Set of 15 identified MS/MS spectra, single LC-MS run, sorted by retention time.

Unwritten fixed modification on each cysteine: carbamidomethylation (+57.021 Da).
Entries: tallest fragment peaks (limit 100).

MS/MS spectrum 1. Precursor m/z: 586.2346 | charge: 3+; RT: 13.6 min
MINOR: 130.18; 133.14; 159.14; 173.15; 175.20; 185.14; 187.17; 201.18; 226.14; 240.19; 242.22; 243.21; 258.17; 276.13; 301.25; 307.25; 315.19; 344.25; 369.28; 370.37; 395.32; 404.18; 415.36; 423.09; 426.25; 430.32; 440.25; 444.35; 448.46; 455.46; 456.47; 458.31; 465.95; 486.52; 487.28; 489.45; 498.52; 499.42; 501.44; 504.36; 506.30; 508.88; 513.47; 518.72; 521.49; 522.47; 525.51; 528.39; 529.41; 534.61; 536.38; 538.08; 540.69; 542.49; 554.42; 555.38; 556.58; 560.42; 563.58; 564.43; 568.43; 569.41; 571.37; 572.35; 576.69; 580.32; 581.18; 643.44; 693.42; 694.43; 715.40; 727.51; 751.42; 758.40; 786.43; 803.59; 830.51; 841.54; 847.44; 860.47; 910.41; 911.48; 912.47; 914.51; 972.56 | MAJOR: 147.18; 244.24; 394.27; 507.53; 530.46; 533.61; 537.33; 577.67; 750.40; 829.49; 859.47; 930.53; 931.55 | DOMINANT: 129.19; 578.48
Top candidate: EKGEQCDCGDALSCK (0.99)
PTMs: only the fixed ones; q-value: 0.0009
Fragment matches:
- 129.19: y1-H2O
- 578.48: y5
- 507.53: y4
- 394.27: y3
- 750.40: y7 or y13^2
- 147.18: y1
- 240.19: b2-H2O
- 307.25: y2
- 910.41: y8
- 693.42: y6
- 426.25: b4-H2O
- 395.32: y3 M+1
- 847.44: b7
- 572.35: b5
- 258.17: b2
- 504.36: b8^2 or y9-H2O^2
- 513.47: y9^2
- 444.35: b4
- 315.19: b3

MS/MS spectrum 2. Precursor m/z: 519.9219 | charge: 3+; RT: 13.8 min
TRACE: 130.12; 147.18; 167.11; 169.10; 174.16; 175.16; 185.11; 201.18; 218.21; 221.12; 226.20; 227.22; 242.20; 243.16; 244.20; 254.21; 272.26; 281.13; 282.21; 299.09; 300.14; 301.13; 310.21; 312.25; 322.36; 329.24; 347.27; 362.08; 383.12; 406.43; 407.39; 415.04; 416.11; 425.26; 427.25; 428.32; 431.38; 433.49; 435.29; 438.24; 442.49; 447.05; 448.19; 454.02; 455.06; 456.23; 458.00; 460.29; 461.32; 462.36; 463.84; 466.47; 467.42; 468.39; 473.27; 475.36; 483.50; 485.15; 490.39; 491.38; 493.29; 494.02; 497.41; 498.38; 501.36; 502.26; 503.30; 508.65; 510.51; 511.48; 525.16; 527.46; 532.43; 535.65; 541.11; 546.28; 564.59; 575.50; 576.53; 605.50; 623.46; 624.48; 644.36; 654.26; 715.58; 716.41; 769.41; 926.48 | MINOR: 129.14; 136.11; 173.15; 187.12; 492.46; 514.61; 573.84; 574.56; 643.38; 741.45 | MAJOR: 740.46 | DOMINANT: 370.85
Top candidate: KYDKDGNNYIEAK (0.85)
PTMs: none; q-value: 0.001
Fragment matches:
- 129.14: y1-H2O
- 136.11: Imm-Y
- 218.21: y2
- 147.18: y1
- 460.29: y4
- 347.27: y3

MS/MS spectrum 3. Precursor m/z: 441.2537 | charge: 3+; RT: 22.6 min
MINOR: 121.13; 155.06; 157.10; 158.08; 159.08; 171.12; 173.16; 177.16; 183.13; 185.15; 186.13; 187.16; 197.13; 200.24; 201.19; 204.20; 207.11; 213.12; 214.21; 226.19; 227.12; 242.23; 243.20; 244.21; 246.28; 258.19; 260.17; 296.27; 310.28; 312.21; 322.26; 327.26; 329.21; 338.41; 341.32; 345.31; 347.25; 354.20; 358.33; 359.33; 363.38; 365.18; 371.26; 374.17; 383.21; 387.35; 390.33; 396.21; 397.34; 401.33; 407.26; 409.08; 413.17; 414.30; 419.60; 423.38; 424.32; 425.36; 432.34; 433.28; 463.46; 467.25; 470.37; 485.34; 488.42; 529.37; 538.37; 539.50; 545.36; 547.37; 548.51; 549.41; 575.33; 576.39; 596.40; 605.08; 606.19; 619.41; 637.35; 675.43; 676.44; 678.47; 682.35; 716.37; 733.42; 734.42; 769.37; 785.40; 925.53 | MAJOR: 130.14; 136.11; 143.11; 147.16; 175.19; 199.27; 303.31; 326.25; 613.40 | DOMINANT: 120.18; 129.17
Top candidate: ILGLSYKEDKR (0.99)
PTMs: none; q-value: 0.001
Fragment matches:
- 136.11: Imm-Y
- 175.19: y1
- 303.31: y2
- 199.27: a2
- 548.51: y9^2
- 605.08: y10^2
- 463.46: y7^2
- 338.41: y5^2
- 397.34: b4
- 547.37: y4
- 675.43: y5
- 925.53: y7

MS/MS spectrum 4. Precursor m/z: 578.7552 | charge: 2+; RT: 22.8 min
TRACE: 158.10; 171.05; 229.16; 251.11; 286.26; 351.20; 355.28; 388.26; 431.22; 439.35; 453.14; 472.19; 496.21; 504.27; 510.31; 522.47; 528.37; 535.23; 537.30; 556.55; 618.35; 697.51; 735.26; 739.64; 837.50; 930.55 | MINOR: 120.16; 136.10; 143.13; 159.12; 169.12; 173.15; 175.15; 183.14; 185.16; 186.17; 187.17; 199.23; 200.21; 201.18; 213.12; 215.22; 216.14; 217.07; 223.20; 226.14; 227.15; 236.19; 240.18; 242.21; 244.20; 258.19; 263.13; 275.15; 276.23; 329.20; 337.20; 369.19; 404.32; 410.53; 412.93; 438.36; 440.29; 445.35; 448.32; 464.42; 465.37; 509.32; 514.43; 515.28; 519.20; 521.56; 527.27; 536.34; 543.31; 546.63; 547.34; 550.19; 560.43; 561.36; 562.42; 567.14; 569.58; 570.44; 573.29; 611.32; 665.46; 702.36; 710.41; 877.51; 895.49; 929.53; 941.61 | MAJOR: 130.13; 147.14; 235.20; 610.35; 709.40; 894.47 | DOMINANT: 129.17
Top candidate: DFGQVTCSSR (0.99)
PTMs: only the fixed ones; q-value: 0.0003
Fragment matches:
- 235.20: a2
- 610.35: y5
- 709.40: y6
- 894.47: y8
- 263.13: b2
- 120.16: Imm-F
- 175.15: y1
- 710.41: y6 M+1
- 509.32: y4
- 611.32: y5 M+1
- 547.34: b5
- 448.32: b4
- 244.20: y2-H2O
- 837.50: y7
- 431.22: b4-NH3

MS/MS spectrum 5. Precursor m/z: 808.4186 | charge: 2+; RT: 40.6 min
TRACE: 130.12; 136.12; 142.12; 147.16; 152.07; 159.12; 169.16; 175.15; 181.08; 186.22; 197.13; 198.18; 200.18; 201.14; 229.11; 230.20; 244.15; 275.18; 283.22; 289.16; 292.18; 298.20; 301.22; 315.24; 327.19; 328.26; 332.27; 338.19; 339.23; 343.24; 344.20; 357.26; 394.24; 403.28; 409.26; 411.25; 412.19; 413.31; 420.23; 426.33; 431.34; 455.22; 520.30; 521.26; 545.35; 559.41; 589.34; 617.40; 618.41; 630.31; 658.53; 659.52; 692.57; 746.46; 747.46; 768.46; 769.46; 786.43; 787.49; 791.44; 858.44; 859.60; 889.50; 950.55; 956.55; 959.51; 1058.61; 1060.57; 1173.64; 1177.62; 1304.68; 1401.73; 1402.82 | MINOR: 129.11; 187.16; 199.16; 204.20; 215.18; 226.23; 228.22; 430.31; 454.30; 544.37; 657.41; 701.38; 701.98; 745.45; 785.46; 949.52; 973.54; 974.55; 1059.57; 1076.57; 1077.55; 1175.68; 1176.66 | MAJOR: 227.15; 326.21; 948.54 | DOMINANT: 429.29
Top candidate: LTPEVQYQIDPQGK (0.99)
PTMs: none; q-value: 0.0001
Fragment matches:
- 429.29: y4
- 948.54: y8
- 430.31: y4 M+1
- 544.37: y5
- 949.52: y8 M+1
- 1076.57: y9
- 187.16: a2 or y2-NH3
- 1175.68: y10
- 785.46: y7
- 1059.57: y9-NH3
- 1077.55: y9 M+1
- 129.11: y1-H2O
- 1176.66: y10 M+1
- 204.20: y2
- 701.38: y12^2
- 215.18: b2
- 657.41: y6
- 768.46: y7-NH3
- 1060.57: y9-NH3 M+1
- 411.25: y4-H2O
- 786.43: y7 M+1
- 1402.82: y12 M+1
- 1401.73: y12
- 545.35: y5 M+1
- 147.16: y1
- 1058.61: y9-H2O
- 332.27: y3
- 197.13: b2-H2O
- 959.51: b8
- 769.46: y7-NH3 M+1
- 315.24: y3-NH3
- 136.12: Imm-Y
- 1304.68: y11
- 186.22: y2-H2O

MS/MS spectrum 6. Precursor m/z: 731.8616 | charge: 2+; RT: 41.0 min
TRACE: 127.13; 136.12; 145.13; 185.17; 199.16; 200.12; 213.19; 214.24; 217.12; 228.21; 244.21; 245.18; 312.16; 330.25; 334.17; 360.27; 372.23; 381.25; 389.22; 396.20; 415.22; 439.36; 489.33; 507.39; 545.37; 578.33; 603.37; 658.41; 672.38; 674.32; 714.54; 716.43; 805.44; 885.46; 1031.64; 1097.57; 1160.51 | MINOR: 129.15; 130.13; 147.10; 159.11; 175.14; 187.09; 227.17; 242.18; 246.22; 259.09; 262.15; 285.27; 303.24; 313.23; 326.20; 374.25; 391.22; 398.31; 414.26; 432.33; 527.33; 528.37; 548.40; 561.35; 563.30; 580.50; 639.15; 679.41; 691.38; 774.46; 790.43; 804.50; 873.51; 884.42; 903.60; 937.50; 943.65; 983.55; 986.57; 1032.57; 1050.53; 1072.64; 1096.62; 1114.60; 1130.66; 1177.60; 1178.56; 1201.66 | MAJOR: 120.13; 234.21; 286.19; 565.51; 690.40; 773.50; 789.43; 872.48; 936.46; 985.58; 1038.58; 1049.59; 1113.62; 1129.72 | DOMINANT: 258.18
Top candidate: NFEEAVGLNNEVK (0.99)
PTMs: none; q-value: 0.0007
Fragment matches:
- 872.48: y8
- 120.13: Imm-F
- 773.50: y7
- 234.21: a2
- 690.40: b6
- 246.22: y2
- 129.15: y1-H2O
- 147.10: y1
- 391.22: b3
- 873.51: y8 M+1
- 262.15: b2
- 563.30: a5
- 1072.64: y10
- 943.65: y9
- 1201.66: y11
- 374.25: b3-NH3
- 774.46: y7 M+1
- 603.37: y5
- 489.33: y4
- 245.18: b2-NH3
- 244.21: b2-H2O
- 672.38: b6-H2O
- 716.43: y6

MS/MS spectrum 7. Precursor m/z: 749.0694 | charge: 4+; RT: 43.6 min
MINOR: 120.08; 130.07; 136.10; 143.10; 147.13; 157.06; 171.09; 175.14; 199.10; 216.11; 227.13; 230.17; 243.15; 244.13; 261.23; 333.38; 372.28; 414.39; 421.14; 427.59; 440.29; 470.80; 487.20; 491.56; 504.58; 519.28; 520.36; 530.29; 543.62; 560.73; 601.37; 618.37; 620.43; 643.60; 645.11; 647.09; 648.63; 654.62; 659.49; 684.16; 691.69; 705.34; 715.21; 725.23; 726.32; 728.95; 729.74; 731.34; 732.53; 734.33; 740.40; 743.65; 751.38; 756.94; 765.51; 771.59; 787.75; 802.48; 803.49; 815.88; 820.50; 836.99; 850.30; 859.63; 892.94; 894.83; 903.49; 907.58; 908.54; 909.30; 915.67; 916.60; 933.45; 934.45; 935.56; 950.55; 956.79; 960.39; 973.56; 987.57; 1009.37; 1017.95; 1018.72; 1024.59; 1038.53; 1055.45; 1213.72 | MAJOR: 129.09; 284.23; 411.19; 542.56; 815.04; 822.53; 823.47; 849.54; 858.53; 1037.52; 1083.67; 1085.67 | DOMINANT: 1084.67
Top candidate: SWHPDHFTCAGCGDSLQSQGFVEEGGK (0.99)
PTMs: only the fixed ones; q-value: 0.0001
Fragment matches:
- 858.53: b15^2
- 129.09: y1-H2O
- 822.53: y8
- 849.54: y16^2
- 815.04: b14^2
- 1037.52: y10
- 411.19: b3
- 519.28: y5
- 618.37: y6
- 243.15: y3-H2O
- 147.13: y1
- 261.23: y3
- 728.95: b12^2
- 1038.53: y10 M+1
- 120.08: Imm-F
- 620.43: b10^2
- 950.55: y9
- 933.45: y9-NH3
- 520.36: y5 M+1
- 765.51: y7

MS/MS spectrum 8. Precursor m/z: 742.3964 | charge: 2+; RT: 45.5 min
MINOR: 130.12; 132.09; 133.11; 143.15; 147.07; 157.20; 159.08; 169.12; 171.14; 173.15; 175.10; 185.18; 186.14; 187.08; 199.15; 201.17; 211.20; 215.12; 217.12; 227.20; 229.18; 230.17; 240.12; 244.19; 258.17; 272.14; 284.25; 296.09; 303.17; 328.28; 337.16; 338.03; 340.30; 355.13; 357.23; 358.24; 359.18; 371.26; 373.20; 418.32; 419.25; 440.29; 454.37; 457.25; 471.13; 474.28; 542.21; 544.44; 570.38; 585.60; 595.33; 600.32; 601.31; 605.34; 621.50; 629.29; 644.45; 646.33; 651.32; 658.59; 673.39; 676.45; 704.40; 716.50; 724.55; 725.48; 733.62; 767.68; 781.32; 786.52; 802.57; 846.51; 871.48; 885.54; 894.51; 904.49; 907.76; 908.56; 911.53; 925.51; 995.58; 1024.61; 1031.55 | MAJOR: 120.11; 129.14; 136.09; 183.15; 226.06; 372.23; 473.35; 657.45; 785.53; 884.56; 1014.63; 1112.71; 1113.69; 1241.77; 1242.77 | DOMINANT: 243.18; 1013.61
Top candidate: NQEVEVQLAGLGAR (0.99)
PTMs: none; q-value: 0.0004
Fragment matches:
- 1013.61: y10
- 243.18: b2
- 1241.77: y12
- 785.53: y8
- 884.56: y9
- 1112.71: y11
- 372.23: b3
- 1014.63: y10 M+1
- 226.06: b2-NH3
- 1113.69: y11 M+1
- 657.45: y7
- 473.35: y5
- 1242.77: y12 M+1
- 544.44: y6
- 175.10: y1
- 885.54: y9 M+1
- 355.13: b3-NH3
- 621.50: y12^2
- 786.52: y8 M+1
- 157.20: y1-H2O
- 215.12: a2
- 303.17: y3
- 995.58: y10-H2O
- 733.62: parent-H2O^2
- 373.20: b3 M+1
- 600.32: b5
- 474.28: y5 M+1
- 229.18: y2-NH3
- 658.59: y7 M+1

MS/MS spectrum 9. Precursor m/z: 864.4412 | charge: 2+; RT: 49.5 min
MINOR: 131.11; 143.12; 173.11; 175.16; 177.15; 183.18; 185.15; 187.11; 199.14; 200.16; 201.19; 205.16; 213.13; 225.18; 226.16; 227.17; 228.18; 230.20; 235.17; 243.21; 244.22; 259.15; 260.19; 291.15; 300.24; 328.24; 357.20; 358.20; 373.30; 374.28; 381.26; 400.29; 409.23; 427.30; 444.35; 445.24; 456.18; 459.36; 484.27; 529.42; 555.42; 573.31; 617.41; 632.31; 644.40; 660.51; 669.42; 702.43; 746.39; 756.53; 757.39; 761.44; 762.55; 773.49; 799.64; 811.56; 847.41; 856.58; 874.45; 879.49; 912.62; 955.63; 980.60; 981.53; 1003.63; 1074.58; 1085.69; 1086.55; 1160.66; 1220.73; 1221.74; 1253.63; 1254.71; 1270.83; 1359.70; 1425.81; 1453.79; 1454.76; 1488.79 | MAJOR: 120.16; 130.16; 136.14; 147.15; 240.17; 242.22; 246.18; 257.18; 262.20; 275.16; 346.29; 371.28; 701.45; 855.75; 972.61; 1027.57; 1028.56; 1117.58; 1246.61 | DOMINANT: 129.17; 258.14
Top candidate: GFGFVTFRDPETVQK (0.99)
PTMs: none; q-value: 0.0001
Fragment matches:
- 129.17: y1-H2O
- 1027.57: b9
- 147.15: y1
- 120.16: Imm-F
- 1028.56: b9 M+1
- 701.45: y6
- 855.75: parent-H2O^2
- 257.18: y2-H2O
- 275.16: y2
- 972.61: y8
- 262.20: b3
- 177.15: a2
- 381.26: a4
- 1253.63: b11
- 1220.73: y10
- 374.28: y3
- 244.22: b3-H2O
- 1425.81: a13
- 187.11: b2-H2O
- 1254.71: b11 M+1
- 409.23: b4
- 205.16: b2
- 756.53: b7
- 1221.74: y10 M+1
- 660.51: y11^2
- 912.62: b8
- 1453.79: b13
- 1454.76: b13 M+1

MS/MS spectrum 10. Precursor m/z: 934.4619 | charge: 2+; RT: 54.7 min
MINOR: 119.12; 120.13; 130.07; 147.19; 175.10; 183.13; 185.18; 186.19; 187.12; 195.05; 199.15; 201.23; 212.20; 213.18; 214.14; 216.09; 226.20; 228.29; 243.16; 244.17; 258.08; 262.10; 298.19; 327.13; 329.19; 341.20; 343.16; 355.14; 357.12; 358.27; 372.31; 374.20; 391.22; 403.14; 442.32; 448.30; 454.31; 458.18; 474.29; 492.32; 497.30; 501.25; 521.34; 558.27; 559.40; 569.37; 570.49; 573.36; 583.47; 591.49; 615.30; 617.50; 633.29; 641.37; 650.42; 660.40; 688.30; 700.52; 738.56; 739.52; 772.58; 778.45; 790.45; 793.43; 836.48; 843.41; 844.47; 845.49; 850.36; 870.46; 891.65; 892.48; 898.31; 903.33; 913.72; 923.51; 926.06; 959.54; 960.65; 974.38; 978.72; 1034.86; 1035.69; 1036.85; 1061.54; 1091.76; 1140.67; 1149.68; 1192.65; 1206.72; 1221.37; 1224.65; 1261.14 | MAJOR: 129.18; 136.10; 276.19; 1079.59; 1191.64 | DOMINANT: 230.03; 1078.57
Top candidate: TQIGNYLGENQEFNLK (0.99)
PTMs: none; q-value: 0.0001
Fragment matches:
- 230.03: b2
- 1078.57: y9
- 129.18: y1-H2O
- 1191.64: y10
- 136.10: Imm-Y
- 1079.59: y9 M+1
- 892.48: y7
- 521.34: y4
- 147.19: y1
- 120.13: Imm-F
- 497.30: b5-NH3
- 374.20: y3
- 243.16: y2-NH3
- 778.45: y6
- 650.42: y5
- 343.16: b3
- 660.40: b6-NH3
- 1192.65: y10 M+1
- 790.45: b7
- 212.20: b2-H2O
- 1061.54: y9-NH3

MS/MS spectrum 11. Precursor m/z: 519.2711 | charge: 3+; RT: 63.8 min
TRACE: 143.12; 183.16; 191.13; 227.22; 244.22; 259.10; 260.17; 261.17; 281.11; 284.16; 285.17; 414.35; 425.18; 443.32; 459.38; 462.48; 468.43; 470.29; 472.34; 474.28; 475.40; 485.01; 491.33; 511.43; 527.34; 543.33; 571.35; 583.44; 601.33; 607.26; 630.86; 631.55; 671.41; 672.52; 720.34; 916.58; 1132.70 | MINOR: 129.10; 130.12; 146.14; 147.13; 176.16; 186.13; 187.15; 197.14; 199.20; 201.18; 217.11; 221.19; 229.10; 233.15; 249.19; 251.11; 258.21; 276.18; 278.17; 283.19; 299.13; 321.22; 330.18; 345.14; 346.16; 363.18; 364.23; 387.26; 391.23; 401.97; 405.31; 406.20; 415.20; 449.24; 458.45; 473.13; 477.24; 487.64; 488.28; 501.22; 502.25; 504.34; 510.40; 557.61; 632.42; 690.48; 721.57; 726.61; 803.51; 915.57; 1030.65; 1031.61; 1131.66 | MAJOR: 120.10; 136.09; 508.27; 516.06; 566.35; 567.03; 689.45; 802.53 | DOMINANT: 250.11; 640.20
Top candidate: NYFTDLLGKVEEK (0.99)
PTMs: none; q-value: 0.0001
Fragment matches:
- 250.11: a2
- 640.20: y11^2
- 136.09: Imm-Y
- 689.45: y6
- 566.35: y10^2
- 120.10: Imm-F
- 802.53: y7
- 508.27: b4-H2O
- 516.06: y9^2
- 690.48: y6 M+1
- 1030.65: y9
- 504.34: y4
- 458.45: y8^2
- 258.21: y2-H2O
- 276.18: y2
- 147.13: y1
- 803.51: y7 M+1
- 915.57: y8
- 1031.61: y9 M+1
- 405.31: y3
- 278.17: b2
- 401.97: y7^2
- 721.57: y12^2
- 1131.66: y10
- 387.26: y3-H2O
- 632.42: y5
- 261.17: b2-NH3
- 1132.70: y10 M+1
- 916.58: y8 M+1

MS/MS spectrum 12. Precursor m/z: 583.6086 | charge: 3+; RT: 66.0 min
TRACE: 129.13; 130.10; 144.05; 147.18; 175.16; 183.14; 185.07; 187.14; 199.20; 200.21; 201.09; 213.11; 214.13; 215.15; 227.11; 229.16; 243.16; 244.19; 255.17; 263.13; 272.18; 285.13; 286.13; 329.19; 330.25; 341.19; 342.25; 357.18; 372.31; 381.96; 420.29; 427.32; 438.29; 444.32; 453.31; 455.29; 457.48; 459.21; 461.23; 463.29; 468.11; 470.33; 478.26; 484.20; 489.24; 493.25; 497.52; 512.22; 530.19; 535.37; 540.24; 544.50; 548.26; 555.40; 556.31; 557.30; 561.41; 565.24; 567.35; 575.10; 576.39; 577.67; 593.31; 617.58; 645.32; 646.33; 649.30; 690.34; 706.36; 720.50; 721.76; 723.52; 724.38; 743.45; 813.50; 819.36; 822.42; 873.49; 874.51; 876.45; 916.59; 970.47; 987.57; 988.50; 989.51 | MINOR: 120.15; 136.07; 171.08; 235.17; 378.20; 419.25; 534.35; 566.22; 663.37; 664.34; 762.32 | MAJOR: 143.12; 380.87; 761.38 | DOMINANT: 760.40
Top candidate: GLDFDDVNLPEDFPR (0.99)
PTMs: none; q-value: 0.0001
Fragment matches:
- 760.40: y6
- 761.38: y6 M+1
- 380.87: y6^2
- 143.12: a2
- 663.37: y5
- 419.25: y3
- 534.35: y4
- 120.15: Imm-F
- 171.08: b2
- 664.34: y5 M+1
- 987.57: y8
- 272.18: y2
- 286.13: b3
- 420.29: y3 M+1
- 873.49: y7
- 175.16: y1
- 535.37: y4 M+1
- 876.45: b8
- 874.51: y7 M+1
- 548.26: b5

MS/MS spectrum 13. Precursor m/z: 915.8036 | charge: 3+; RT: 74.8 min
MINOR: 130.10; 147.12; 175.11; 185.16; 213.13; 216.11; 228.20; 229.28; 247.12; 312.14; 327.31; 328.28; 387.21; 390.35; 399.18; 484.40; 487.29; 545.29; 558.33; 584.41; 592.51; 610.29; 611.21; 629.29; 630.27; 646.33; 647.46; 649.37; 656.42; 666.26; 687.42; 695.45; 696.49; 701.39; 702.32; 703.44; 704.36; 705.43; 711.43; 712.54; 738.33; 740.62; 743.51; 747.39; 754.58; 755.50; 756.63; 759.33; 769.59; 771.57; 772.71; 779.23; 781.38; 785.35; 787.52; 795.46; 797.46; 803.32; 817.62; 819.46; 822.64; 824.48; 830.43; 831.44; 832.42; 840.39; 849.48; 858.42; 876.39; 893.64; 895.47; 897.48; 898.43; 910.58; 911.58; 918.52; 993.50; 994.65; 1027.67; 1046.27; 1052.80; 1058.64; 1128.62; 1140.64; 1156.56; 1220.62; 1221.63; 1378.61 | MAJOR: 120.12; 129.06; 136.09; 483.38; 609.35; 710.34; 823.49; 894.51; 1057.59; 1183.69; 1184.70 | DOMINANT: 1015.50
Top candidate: KVVGVLNSLTGDLAGTYYALTGM[Oxidation]EEK (0.99)
PTMs: oxidation on M23; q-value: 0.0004
Fragment matches:
- 1183.69: b12
- 894.51: y8
- 136.09: Imm-Y
- 1057.59: y9
- 710.34: y6
- 823.49: y7
- 609.35: y5
- 129.06: y1-H2O
- 483.38: b5
- 1184.70: b12 M+1
- 1058.64: y9 M+1
- 711.43: y6 M+1
- 910.58: b9
- 824.48: y7 M+1
- 592.51: b12^2
- 895.47: y8 M+1
- 754.58: b16-H2O^2
- 1220.62: y10
- 147.12: y1
- 911.58: b9 M+1
- 228.20: b2
- 769.59: a8
- 327.31: b3
- 387.21: y3-H2O
- 797.46: b8
- 918.52: y17^2
- 1378.61: y12
- 1221.63: y10 M+1

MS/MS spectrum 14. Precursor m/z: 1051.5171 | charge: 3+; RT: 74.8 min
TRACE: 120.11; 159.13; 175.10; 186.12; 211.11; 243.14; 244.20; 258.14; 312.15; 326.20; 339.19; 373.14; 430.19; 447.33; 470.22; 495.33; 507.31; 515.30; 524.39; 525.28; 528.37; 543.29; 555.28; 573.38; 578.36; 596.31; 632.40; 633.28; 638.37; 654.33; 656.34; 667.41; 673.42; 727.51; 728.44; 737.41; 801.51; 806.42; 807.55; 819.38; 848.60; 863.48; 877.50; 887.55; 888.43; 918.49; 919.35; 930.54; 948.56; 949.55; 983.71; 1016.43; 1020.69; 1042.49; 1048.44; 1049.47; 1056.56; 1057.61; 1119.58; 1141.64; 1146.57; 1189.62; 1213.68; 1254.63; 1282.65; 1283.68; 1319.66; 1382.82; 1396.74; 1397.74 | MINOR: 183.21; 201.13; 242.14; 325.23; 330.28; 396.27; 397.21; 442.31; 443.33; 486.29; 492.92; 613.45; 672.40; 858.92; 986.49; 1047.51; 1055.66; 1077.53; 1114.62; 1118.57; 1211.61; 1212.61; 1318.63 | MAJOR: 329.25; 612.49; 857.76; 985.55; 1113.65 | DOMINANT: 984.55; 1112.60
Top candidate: DIPGSPFSVM[Oxidation]VEAAEPINAVGAPCDGILPGR (0.98)
PTMs: oxidation on M10; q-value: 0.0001
Fragment matches:
- 1112.60: y11
- 984.55: y9
- 329.25: y3
- 1113.65: y11 M+1
- 985.55: y9 M+1
- 612.49: y6
- 442.31: y4
- 1211.61: y12
- 492.92: y9^2
- 1212.61: y12 M+1
- 201.13: a2
- 1055.66: y10
- 1047.51: b10
- 613.45: y6 M+1
- 727.51: y7
- 1282.65: y13
- 887.55: y8
- 1396.74: y14
- 1056.56: y10 M+1
- 1146.57: b11
- 1397.74: y14 M+1
- 175.10: y1
- 211.11: b2-H2O
- 528.37: y10^2
- 120.11: Imm-F
- 801.51: b8
- 1048.44: b10 M+1
- 930.54: y19-H2O^2
- 1283.68: y13 M+1
- 888.43: y8 M+1
- 470.22: b5
- 555.28: y5

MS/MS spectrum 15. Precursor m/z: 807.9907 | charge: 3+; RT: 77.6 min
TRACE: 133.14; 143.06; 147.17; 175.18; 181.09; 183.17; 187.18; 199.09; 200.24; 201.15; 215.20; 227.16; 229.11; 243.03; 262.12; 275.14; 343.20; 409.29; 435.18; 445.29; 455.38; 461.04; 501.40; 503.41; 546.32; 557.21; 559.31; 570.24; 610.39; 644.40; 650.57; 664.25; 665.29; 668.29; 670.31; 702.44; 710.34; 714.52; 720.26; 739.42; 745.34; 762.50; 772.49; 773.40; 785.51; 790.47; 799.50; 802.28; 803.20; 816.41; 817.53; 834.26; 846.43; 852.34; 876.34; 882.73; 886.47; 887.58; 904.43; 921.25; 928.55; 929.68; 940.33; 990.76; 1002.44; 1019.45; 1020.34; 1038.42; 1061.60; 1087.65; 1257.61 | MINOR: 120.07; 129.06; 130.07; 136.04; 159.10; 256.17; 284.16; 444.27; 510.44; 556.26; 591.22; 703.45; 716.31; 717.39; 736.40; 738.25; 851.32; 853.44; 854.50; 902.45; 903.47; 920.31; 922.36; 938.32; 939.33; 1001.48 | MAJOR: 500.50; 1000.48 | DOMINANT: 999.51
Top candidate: NCCWDDSVESGIPWCFFDK (0.99)
PTMs: only the fixed ones; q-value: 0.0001
Fragment matches:
- 999.51: y7
- 1000.48: y7 M+1
- 500.50: y7^2
- 716.31: y5
- 902.45: y6
- 717.39: y5 M+1
- 920.31: b7-H2O
- 120.07: Imm-F
- 938.32: b7
- 736.40: b5
- 556.26: y4
- 939.33: b7 M+1
- 703.45: b12-H2O^2
- 851.32: b6
- 159.10: Imm-W
- 147.17: y1
- 802.28: parent-H2O^3
- 435.18: b3
- 409.29: y3
- 262.12: y2
- 1020.34: b8-NH3
- 275.14: b2
- 1019.45: b8-H2O
- 852.34: b6 M+1
- 834.26: b6-NH3

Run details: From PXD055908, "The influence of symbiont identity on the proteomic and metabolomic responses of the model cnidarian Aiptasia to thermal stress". The sample was sourced from Exaiptasia diaphana. Conditions of this sample: material: host tissue fraction (symbionts removed). Peptides were generated by digestion with trypsin. The peptide ions were fragmented by HCD; the mass spectrometer was Orbitrap Fusion Lumos. Fragment masses are of low resolution, good to about 0.5 m/z.